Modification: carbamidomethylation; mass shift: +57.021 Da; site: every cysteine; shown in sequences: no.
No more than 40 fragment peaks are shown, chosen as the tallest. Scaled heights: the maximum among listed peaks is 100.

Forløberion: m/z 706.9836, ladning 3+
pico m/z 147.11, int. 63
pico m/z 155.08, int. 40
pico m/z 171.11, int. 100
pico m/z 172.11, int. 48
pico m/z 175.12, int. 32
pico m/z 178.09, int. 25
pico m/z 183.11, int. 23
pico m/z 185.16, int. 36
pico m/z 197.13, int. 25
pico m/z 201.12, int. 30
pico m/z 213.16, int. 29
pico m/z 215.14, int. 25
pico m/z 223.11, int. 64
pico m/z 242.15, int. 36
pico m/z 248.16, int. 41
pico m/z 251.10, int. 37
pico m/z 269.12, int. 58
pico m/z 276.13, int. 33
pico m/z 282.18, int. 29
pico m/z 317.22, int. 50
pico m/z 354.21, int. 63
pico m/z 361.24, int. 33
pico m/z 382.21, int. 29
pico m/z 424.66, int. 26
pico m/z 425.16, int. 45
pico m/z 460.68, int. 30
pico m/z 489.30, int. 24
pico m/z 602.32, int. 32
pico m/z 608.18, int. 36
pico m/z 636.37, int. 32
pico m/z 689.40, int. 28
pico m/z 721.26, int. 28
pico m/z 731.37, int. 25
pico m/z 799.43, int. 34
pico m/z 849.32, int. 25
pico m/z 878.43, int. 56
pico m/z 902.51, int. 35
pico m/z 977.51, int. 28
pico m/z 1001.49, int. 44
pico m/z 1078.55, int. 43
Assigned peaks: a(5) = 354.21, y(1) = 147.11, b(4) = 269.12, y(8) = 1001.49, y(2) = 248.16, y(6) = 799.43, y(3) = 361.24, y(5) = 636.37, b(5) = 382.21, y(4) = 489.30
Top candidate: GGPGLGDIQAAQSDYFQLTK with an iron(III) ion in place of three protons (+52.911 Da); the site is not settled
How sure: tentative

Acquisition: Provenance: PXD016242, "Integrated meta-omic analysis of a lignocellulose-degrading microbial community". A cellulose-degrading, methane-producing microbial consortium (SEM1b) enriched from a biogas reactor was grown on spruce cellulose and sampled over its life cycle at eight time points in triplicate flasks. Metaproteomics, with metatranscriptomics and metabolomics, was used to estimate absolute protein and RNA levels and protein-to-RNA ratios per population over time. Experimental condition: organism: SEM1b microbial consortium (Ruminiclostridium thermocellum, Coprothermobacter proteolyticus, Methanothermobacter thermautotrophicus and others); material: cells from culture; medium: spruce cellulose medium; time: 13 h. The proteins underwent trypsin digestion. Run on Q Exactive, fragmented with HCD.